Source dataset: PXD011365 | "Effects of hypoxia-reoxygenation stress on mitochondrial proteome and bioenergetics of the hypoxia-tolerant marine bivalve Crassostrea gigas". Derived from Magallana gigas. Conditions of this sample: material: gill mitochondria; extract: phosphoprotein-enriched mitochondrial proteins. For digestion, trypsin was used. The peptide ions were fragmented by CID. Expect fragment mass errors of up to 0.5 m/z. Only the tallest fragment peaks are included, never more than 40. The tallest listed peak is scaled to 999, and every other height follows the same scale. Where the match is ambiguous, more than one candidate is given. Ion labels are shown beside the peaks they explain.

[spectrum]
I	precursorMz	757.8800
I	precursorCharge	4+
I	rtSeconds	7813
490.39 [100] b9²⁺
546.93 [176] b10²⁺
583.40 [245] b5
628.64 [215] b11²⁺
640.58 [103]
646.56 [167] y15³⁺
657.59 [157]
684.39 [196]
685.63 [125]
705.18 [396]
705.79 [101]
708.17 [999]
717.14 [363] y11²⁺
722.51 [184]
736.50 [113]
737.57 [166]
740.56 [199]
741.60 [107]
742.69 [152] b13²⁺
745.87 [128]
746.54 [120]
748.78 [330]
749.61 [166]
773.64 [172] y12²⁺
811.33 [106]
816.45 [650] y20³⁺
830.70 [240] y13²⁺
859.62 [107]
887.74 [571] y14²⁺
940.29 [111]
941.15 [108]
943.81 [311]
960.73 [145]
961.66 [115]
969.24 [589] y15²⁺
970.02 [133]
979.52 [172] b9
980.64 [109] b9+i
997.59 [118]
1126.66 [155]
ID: KDPEIPLGELYNNIYIH(cam)PDPDYTVR, probability 25%; alternatively KDPEIPLGELYNNIYIHPD(cam)PDYTVR, probability 10%; alternatively KDPEIPLGELYNNIYIHPDPD(cam)YTVR, probability 5%
Observed mass: 3027.491 Da